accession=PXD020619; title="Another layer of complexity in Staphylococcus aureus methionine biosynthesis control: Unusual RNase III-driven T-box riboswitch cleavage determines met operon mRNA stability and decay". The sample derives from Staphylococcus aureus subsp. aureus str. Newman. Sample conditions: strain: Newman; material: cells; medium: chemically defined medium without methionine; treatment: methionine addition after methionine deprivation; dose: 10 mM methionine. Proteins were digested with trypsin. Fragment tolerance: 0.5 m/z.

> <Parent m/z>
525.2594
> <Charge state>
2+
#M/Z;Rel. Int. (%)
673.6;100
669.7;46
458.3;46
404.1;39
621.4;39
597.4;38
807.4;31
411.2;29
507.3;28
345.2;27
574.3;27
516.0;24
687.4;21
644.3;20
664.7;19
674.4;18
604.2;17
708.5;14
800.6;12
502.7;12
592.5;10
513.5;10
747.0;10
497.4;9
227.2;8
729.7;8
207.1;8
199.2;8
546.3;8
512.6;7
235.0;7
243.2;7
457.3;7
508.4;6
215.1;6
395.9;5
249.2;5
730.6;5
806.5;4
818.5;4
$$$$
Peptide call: EIWYLC[Carbamidomethyl]R[Label:13C(6)15N(4)] [high, 99%]
Modifications: carbamidomethylation on C6 and a heavy SILAC label on R7; Formula: C42[13C]6H70N8[15N]4O12S; Monoisotopic mass: 1048.5040 Da; Precursor mass error: +0.3 ppm; Matched intensity: 36%; Backbone bonds with an ion: 4 of 6; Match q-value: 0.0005; Taxon: Staphylococcus aureus
Peak identities:
345.2 → y2
458.3 → y3
621.4 → y4
807.4 → y5
404.1 → y5++
243.2 → b2
411.2 → b3-H2O
574.3 → b4-H2O
687.4 → b5-H2O
215.1 → a2